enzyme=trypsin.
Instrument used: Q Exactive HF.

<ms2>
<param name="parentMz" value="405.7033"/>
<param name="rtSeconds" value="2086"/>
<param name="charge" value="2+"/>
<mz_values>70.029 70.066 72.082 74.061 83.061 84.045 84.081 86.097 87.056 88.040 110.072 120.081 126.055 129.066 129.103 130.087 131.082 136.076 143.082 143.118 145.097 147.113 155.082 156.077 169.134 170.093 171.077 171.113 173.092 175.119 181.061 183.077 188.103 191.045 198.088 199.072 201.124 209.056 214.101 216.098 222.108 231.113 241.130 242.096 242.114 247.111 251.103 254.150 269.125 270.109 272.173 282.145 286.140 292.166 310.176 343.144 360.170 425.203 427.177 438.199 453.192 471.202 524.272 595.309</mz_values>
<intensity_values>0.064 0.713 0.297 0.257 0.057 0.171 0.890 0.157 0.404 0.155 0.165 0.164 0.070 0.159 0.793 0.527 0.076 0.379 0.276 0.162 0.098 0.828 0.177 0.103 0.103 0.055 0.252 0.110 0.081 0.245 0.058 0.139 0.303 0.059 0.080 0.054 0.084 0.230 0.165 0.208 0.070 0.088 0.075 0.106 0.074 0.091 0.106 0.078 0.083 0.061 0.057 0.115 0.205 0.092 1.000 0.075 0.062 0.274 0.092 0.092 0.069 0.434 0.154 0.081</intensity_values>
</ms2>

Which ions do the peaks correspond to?
72.082 immonium V, 74.061 immonium T, 84.081 immonium K-NH3, 87.056 a1, 88.040 immonium D, 129.103 y1-H2O, 130.087 y1-NH3, 136.076 immonium Y, 147.113 y1, 188.103 a2, 198.088 b2-H2O, 199.072 b2-NH3, 216.098 b2, 269.125 b3-H2O, 270.109 b3-NH3, 286.140 internal AVD, 292.166 y2-H2O, 310.176 y2, 425.203 y3, 524.272 y4, 595.309 y5

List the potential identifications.
NTAVDYK
Conf.: firm